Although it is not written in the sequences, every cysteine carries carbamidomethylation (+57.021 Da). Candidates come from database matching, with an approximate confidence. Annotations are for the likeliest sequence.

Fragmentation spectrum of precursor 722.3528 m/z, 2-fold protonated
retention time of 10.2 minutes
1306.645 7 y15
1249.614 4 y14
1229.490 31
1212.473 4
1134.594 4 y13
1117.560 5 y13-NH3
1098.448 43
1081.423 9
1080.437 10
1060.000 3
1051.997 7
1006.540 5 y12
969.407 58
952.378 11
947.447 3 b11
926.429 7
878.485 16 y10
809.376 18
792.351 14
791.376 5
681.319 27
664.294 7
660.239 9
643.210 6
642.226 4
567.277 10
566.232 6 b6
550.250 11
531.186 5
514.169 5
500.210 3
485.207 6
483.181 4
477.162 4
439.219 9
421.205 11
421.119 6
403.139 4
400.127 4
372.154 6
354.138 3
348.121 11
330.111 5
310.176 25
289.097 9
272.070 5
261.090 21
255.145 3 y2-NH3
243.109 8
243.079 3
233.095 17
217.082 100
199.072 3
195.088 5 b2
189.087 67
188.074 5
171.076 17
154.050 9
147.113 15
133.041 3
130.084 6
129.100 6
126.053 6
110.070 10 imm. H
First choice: HGDQGAPGAVGPAGPR
Confidence: 75%
Not ruled out: nothing close
Precursor neutral mass: 1442.691 Da

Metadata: The sample derives from Bos taurus. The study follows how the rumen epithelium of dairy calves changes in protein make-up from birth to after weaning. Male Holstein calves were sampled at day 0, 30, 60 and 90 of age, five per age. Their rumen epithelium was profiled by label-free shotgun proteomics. Experimental condition: strain: Holstein; material: rumen epithelium. The protein sample was treated with trypsin for digestion. Fragmentation by HCD; spectra measured on Q Exactive HF.